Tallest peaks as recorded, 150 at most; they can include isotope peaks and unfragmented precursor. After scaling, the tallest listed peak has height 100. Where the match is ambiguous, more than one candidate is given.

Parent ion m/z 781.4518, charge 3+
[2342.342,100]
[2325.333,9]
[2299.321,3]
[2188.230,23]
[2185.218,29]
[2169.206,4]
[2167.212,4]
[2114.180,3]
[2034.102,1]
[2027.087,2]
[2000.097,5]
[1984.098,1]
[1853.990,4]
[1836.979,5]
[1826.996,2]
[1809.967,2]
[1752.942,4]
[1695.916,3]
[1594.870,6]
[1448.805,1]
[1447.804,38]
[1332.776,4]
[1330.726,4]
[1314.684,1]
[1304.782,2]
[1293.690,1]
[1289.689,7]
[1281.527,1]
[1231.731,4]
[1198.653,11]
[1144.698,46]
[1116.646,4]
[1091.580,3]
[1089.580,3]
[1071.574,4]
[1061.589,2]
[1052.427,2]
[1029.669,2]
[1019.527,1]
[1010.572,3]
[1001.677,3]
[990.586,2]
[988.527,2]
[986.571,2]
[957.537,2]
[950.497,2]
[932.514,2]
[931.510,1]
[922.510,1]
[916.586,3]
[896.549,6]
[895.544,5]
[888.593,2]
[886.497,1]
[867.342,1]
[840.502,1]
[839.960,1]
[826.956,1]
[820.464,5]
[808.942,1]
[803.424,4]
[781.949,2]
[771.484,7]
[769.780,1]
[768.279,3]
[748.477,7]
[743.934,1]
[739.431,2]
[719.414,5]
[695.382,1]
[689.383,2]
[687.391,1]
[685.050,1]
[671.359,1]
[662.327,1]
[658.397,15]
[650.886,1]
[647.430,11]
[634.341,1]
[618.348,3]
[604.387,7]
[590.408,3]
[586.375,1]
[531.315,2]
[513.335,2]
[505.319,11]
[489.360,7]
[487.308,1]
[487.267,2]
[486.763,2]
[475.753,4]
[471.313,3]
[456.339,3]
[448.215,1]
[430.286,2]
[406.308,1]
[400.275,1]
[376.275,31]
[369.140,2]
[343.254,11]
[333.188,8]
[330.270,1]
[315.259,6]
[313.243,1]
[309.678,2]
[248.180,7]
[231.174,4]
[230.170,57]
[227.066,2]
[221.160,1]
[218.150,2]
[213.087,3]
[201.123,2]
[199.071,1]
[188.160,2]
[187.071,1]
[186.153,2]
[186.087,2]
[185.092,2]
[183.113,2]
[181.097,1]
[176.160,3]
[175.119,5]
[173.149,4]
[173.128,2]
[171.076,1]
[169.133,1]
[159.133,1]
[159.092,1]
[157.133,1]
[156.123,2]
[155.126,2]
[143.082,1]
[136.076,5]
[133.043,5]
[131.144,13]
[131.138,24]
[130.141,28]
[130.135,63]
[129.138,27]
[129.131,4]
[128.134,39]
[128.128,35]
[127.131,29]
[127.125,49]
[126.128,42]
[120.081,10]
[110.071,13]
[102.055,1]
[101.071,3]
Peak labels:
376.275 → y_1 +K(tmt)
489.360 → y_2 +I
590.408 → y_3 +T
647.430 → y_4 +G
748.477 → y_5 +T
895.544 → y_6 +F
1010.572 → y_7 +D
1198.653 → y_9 +ST
2000.097 → y_14
343.254 → b_1 +(tmt)-L
430.286 → b_2 +S
916.586 → b_4 +EK(tmt)
1029.669 → b_5 +L
1144.698 → b_6 +D
1231.731 → b_7 +S
1332.776 → b_8 +T
1447.804 → b_9 +D
1594.870 → b_10 +F
1695.916 → b_11 +T
1752.942 → b_12 +G
1853.990 → b_13 +T
315.259 → a_1
888.593 → a_4
1001.677 → a_5
1304.782 → a_8
2342.342 → precursor
586.375 → int. K(tmt)LD
102.055 → imm E
120.081 → imm F
230.170 → whole tag
126.128 → tag reporter
127.125 → tag reporter
127.131 → tag reporter
128.128 → tag reporter
128.134 → tag reporter
129.131 → tag reporter
129.138 → tag reporter
130.135 → tag reporter
130.141 → tag reporter
131.138 → tag reporter
131.144 → tag reporter
231.174 → whole tag isotope
1448.805 → b_9 isotope
Suggested sequence: (tmt)-LSEK(tmt)LDSTDFTGTIK(tmt), probability 99%
PTMs: a TMT 6/10/11-plex tag on the N-terminus, a TMT 6/10/11-plex tag on K4 and a TMT 6/10/11-plex tag on K15; Formula: C96[13C]12H179N20[15N]3O33; Theoretical neutral mass: 2341.3349 Da; Backbone bonds with an ion: 13 of 14; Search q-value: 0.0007; Species: Homo sapiens; Neutral mass: 2341.334 Da

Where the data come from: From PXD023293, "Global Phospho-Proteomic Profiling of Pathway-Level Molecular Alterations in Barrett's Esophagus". The sample was sourced from Homo sapiens. Sample conditions: material: esophageal biopsy; multiplexed: Barrett's esophagus, paired adjacent normal and non-Barrett's control biopsies. Enzyme: trypsin. Measurements were performed with Q Exactive HF-X as the instrument. Processing: isotope clusters collapsed and converted to charge 1; other peaks left as measured.